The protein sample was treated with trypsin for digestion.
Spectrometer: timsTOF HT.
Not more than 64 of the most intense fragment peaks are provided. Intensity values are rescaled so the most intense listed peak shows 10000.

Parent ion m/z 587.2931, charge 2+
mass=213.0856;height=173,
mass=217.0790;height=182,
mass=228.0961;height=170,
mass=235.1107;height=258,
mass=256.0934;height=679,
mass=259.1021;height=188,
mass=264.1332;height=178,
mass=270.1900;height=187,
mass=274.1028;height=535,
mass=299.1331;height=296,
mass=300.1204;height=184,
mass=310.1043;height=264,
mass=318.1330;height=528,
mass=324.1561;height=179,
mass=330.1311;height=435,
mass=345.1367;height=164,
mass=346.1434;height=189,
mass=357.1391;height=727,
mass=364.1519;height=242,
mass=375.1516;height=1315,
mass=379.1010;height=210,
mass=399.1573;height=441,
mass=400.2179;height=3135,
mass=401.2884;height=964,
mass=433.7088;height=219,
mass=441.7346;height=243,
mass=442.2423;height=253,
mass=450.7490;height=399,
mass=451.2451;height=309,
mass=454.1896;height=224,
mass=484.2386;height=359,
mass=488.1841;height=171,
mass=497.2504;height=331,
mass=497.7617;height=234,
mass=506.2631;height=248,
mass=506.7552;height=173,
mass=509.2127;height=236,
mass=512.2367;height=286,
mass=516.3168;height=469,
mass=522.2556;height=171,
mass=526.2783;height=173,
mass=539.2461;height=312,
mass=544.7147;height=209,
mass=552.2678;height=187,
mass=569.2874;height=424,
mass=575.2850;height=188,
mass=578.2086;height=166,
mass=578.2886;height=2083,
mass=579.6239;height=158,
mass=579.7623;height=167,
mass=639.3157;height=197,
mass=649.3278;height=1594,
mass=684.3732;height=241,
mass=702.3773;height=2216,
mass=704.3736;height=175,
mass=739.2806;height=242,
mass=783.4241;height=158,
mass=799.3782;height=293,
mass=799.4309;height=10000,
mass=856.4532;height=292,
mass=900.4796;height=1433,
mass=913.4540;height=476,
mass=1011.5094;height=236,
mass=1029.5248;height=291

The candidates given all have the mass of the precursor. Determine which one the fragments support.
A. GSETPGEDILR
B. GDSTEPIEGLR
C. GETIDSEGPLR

GSETPGEDILR, labeled A.

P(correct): 0.99
Peak annotations:
799.4309 → y7
400.2179 → y7^2+
702.3773 → y6
578.2886 → precursor-H2O^2+
900.4796 → y8
375.1516 → b4
401.2884 → y3
357.1391 → b4-H2O
256.0934 → b3-H2O
274.1028 → b3
516.3168 → y4
450.7490 → y8^2+
1029.5248 → y9
512.2367 → internal PGEDI
506.2631 → y9-H2O^2+
441.7346 → y8-H2O^2+
684.3732 → y6-H2O
1011.5094 → y9-H2O
454.1896 → b5-H2O
506.7552 → y9-NH3^2+